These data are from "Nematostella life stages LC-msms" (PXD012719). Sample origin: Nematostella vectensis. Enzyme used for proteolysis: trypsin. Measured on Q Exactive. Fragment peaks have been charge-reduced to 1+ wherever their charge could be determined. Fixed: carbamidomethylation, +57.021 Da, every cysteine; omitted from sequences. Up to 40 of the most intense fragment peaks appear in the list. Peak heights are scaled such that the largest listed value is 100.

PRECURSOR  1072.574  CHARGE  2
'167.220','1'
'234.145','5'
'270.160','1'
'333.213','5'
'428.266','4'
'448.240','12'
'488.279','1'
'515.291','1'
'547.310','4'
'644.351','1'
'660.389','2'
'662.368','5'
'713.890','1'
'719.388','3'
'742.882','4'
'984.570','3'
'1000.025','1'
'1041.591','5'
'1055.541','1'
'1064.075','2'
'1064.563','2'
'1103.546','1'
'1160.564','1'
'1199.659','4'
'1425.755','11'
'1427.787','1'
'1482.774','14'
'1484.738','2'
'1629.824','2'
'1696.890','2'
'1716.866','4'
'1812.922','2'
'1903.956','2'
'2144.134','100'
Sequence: KIWSFGPEGTGPNLLVDVSK
Match confidence: 99%
Could also be: n/a
Formula: C99H154N24O29
Theoretical neutral mass: 2143.1314 Da
Peak identities: 234.145 -> y2 | 333.213 -> y3 | 428.266 -> b3 | 448.240 -> y4 | 515.291 -> b4 | 547.310 -> y5 | 644.351 -> b5-H2O | 660.389 -> y6 | 662.368 -> b5 | 719.388 -> b6 | 742.882 -> b14++ | 984.570 -> y9 | 1000.025 -> y19-NH3++ | 1041.591 -> y10 | 1064.075 -> p-NH3++ | 1103.546 -> b10 | 1160.564 -> b11 | 1199.659 -> y12 | 1425.755 -> y14 | 1482.774 -> y15 | 1484.738 -> b14 | 1629.824 -> y16 | 1696.890 -> b16 | 1716.866 -> y17 | 2144.134 -> p